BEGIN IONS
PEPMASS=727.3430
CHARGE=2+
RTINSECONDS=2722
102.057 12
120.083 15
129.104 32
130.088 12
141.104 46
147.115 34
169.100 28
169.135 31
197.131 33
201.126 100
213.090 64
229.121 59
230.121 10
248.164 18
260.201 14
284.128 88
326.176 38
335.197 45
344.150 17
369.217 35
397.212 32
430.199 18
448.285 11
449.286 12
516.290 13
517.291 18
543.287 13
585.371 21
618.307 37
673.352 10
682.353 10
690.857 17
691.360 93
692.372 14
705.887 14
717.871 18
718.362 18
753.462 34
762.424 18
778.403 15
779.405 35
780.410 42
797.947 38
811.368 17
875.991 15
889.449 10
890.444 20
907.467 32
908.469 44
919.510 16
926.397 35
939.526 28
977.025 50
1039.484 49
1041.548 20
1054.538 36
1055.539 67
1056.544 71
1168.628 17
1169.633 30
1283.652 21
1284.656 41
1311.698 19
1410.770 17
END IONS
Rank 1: MSPVIDSGDFETR [good]
Elemental formula: C61H96N16O23S
Share of listed intensity explained: 8%
Bond coverage: 4 of 12
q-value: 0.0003
Neutral mass: 1452.671 Da
Fragment assignments: {"120.083": "imm(F)", "618.307": "y11^2", "811.368": "y7", "926.397": "y8", "1039.484": "y9"}

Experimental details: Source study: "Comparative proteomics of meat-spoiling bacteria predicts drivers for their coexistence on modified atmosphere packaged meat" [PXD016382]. The sample: material: bacterial cells; medium: meat simulation medium; time: exponential growth phase. Cleavage enzyme: trypsin. Recorded with HCD fragmentation (instrument: Q Exactive HF-X).